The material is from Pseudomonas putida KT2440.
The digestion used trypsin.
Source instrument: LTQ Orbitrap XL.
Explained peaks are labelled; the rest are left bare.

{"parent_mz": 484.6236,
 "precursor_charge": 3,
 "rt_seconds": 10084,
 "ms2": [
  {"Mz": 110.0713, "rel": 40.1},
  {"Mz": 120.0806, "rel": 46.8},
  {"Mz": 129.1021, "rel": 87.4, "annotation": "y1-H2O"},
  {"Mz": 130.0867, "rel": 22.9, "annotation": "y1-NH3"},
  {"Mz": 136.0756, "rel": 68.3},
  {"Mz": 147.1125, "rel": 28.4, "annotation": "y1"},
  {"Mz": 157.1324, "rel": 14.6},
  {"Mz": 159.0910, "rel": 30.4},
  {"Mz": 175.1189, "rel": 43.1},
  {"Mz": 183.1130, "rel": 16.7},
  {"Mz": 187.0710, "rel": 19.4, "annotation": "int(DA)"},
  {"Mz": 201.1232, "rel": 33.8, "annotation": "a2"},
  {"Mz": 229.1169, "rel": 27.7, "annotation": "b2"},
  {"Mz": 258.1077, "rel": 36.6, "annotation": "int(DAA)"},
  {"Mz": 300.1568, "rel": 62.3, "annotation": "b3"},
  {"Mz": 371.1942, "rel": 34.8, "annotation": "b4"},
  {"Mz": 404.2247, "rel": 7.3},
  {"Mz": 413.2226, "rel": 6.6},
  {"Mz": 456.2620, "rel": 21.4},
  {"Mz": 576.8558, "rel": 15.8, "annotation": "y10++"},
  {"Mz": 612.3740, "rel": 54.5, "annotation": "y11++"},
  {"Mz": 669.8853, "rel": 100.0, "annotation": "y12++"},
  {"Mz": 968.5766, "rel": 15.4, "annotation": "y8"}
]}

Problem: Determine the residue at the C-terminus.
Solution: Lysine, i.e. K.

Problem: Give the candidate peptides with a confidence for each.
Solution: IDAALLDRLPNLK, firm